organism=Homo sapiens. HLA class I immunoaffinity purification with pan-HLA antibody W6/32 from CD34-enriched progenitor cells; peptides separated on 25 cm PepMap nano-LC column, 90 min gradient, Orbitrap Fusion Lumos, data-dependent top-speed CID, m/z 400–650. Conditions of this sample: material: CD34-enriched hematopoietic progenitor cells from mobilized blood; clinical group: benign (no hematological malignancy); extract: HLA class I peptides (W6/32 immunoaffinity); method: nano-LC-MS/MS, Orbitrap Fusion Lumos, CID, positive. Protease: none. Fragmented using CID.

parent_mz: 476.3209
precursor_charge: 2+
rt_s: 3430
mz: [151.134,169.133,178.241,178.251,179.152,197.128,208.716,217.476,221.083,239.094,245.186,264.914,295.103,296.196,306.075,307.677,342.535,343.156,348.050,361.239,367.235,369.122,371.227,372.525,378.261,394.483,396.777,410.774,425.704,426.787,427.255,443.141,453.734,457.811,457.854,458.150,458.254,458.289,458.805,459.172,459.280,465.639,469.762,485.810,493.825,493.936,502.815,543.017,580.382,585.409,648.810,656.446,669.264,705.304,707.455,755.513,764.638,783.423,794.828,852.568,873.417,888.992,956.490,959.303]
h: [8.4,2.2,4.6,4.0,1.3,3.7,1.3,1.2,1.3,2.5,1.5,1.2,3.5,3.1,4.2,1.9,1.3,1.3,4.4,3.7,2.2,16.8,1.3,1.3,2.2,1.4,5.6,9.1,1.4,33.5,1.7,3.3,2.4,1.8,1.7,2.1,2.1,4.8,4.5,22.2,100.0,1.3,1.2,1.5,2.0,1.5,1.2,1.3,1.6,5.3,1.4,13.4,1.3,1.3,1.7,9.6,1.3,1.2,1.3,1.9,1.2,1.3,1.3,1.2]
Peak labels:
a2 169.13
b2 197.13
y2 245.19
b3 296.20
b4 367.24
y7^2+ 378.26
b8^2+ 410.77
y8^2+ 426.79
y5 585.41
y6 656.45
b7 707.46
y7 755.51
y8 852.57
Peptide: VPVAARLLL
Estimated confidence: 0.99
Modifications: none | Theoretical neutral mass: 950.6277 Da | Precursor mass error: -0.5 ppm | Matched intensity: 27% | Bond coverage: 6 of 8 | Source protein: Interferon regulatory factor 5 (IRF5, Q13568) | Measured neutral mass: 950.627 Da | Order not fixed by the main ion series: A5-L7